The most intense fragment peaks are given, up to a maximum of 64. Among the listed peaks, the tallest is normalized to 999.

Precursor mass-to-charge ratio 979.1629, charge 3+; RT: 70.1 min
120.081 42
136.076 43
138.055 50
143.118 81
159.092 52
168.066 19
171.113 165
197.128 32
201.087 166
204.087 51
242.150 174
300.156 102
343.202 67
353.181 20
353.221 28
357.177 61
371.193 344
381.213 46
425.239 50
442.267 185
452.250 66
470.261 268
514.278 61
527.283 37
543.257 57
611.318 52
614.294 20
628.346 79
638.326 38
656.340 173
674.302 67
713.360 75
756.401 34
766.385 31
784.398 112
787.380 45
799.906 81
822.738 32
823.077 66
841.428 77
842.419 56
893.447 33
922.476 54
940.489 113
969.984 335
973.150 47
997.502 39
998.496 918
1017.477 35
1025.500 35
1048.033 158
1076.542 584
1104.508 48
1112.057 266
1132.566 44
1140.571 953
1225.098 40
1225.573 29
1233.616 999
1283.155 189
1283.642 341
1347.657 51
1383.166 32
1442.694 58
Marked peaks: 514.278 (y6); 674.302 (y7); 787.380 (y8); 1017.477 (y10); 1104.508 (y11); 1442.694 (y14); 799.906 (y15^2); 969.984 (y18^2); 998.496 (y19^2); 1048.033 (y20^2); 1076.542 (y21^2); 1112.057 (y22^2); 1140.571 (y23^2); 1233.616 (y24^2); 1283.155 (y25^2); 1347.657 (y26^2); 1383.166 (y27^2); 171.113 (b2); 242.150 (b3); 371.193 (b4); 470.261 (b5); 656.340 (b6); 713.360 (b7); 784.398 (b8); 841.428 (b9); 940.489 (b10); 997.502 (b11); 1225.098 (y24-NH3^2); 353.181 (b4-H2O); 452.250 (b5-H2O); 638.326 (b6-H2O); 766.385 (b8-H2O); 922.476 (b10-H2O); 143.118 (a2); 442.267 (a5); 628.346 (a6); 756.401 (a8); 973.150 (parent-H2O^3); 201.087 (internal-AE); 300.156 (internal-AEV); 527.283 (internal-PLQST); 159.092 (imm. W)
Possible sequences:
#1 GLAEVWGAGVGPGWRPLQSTELC[Carbamidomethyl]PGGGAR (0.99)
Molecular formula: C129H199N39O38S; Intensity explained: 86%; Backbone bonds with an ion: 17 of 28; From protein: BLOC-2 complex member HPS6 (HPS6, Q86YV9); Location: 99-127; Organism: Homo sapiens; Observed mass: 2934.467 Da

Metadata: The sample originates from Homo sapiens. Conditions of this sample: strain: Jurkat; extract: K-GG peptide immunoprecipitation; method: SILAC triple labelling (light/medium/heavy), basic reversed-phase fractionation; fraction: basic reversed-phase fraction 6. Precursors were fragmented using HCD.